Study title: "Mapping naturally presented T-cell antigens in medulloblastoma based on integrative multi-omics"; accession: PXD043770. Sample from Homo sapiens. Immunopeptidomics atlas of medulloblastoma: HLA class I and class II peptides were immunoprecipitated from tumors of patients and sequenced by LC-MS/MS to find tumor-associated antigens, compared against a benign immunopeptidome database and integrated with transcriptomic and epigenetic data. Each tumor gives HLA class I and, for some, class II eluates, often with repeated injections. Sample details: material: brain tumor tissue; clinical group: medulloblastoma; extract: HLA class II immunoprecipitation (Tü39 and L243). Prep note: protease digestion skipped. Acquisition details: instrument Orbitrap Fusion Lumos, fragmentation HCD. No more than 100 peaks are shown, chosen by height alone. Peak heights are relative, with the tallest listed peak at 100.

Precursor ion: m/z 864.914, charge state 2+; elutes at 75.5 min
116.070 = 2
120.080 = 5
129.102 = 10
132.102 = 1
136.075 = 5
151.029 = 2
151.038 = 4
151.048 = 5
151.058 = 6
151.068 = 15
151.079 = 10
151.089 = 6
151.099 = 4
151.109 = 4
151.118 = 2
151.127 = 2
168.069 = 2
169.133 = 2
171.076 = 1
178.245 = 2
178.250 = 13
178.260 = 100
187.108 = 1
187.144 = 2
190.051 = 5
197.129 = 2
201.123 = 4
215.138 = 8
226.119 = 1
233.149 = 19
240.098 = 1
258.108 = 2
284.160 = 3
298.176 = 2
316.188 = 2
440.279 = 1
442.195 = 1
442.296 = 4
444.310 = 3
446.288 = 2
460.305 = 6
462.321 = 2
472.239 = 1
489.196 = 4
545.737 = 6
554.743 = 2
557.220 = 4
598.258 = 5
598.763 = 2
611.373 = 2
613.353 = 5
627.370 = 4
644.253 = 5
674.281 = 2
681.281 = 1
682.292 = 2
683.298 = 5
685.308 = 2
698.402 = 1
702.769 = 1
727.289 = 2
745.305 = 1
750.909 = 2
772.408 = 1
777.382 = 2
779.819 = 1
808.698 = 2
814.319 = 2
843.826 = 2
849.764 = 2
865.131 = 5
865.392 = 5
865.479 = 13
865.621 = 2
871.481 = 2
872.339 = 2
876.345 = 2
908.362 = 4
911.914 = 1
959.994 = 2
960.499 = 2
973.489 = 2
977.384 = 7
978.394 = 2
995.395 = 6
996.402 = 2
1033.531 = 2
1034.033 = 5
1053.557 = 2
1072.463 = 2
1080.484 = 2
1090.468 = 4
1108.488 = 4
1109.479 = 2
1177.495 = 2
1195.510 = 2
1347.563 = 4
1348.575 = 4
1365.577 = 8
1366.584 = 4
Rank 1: [Gln->pyro-Glu]-QDSKDSTYSLSSTLTL
P(correct): 99%
Other contenders: n/a
Mods: cyclisation to pyroglutamate on the N-terminus
Elemental formula: C73H117N17O31
Share of listed intensity explained: 27%
Bonds covered: 10 of 15
Measured neutral mass: 1727.813 Da
Stretches of unproven order: Q1-K4, S12-L14
Fragment assignments:
132.102 → y(1)+
136.075 → immonium Y
215.138 → y(2)-H2O+
233.149 → y(2)+
298.176 → int TLT-H2O
316.188 → int TLT
442.195 → b(4)+
489.196 → b(9)-H2O++
545.737 → b(10)-H2O++
554.743 → b(10)++
557.220 → b(5)+
598.258 → b(11)++
598.763 → b(11)++ M+1
644.253 → b(6)+
683.298 → b(13)-H2O++
727.289 → b(7)-H2O+
745.305 → b(7)+
908.362 → b(8)+
977.384 → b(9)-H2O+
978.394 → b(9)-H2O+ M+1
995.395 → b(9)+
996.402 → b(9)+ M+1
1080.484 → a(10)+
1090.468 → b(10)-H2O+
1108.488 → b(10)+
1177.495 → b(11)-H2O+
1195.510 → b(11)+
1365.577 → b(13)-H2O+
1366.584 → b(13)-H2O+ M+1